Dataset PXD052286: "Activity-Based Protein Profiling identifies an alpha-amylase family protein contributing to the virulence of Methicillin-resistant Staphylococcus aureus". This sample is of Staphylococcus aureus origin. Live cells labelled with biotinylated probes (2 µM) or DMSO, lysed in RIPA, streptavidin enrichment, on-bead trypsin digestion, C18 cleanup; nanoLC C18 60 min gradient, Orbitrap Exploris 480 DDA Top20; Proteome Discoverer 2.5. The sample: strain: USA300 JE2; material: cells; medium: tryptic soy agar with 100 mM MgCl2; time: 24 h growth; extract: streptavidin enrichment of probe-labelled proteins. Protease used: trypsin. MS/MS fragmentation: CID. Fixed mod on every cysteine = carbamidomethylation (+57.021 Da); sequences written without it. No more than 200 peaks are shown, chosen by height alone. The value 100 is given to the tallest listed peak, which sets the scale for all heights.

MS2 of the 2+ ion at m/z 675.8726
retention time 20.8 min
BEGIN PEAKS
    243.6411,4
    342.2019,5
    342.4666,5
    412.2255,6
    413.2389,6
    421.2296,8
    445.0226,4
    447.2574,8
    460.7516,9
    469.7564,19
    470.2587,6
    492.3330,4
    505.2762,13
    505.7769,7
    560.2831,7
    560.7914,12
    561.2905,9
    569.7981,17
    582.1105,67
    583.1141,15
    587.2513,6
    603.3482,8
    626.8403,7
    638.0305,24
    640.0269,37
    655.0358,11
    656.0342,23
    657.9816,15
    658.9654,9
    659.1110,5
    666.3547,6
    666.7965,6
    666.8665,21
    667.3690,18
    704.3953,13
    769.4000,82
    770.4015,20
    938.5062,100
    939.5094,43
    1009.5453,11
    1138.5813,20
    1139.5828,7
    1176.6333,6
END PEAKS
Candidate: VLEAPHTTVIDR - 0.99
Mods: none; Chemical formula: C59H99N17O19; Matched intensity: 50%; Protein's organism: Staphylococcus aureus; Observed mass: 1349.731 Da; Order not shown by the fragments: V1-L2, T8-D11
Assignments:
y8 938.5062
y8 iso1 939.5094
precursor-H2O++ 666.8665
y10 1138.5813
y8++ 469.7564
precursor-H2O++ iso1 667.3690
y10++ 569.7981
y6 704.3953
y9++ 505.2762
y10-H2O++ 560.7914
y9 1009.5453
y8-H2O++ 460.7516
y10-H2O++ iso1 561.2905
y5 603.3482
y7++ 421.2296
y9++ iso1 505.7769
y10 iso1 1139.5828
b4 413.2389
b11 1176.6333
y8++ iso1 470.2587
y7-H2O++ 412.2255
b3 342.2019